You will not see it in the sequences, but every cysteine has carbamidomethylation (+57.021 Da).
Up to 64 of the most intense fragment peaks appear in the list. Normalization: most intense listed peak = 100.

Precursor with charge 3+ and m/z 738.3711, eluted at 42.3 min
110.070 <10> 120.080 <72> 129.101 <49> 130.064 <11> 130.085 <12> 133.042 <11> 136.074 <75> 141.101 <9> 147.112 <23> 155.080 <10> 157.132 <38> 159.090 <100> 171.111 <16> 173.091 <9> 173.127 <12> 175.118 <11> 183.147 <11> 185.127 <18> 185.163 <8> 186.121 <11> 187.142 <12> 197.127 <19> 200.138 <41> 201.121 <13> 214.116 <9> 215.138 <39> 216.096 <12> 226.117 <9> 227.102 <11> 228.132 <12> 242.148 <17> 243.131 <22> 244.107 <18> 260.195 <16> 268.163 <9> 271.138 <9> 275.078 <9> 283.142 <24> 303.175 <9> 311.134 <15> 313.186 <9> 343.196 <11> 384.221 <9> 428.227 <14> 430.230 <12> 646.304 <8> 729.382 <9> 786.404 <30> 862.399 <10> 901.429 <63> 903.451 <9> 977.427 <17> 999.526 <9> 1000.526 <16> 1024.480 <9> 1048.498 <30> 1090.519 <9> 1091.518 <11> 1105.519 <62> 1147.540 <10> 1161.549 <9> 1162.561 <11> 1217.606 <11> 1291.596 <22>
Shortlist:
* ELLTAAGYTQDDIKGFDDLK (prob. 0.60)
* AVGDDLANNAAKVAKDNNGDLK (prob. 0.05)
Peak assignments (top candidate): [(120.080, "F immonium"), (129.101, "y1-H2O"), (130.085, "y1-NH3"), (136.074, "Y immonium"), (147.112, "y1"), (215.138, "a2"), (243.131, "b2"), (260.195, "y2")]

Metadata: The peptides result from digestion with trypsin. How were the spectra acquired? On Orbitrap Exploris 480, using HCD.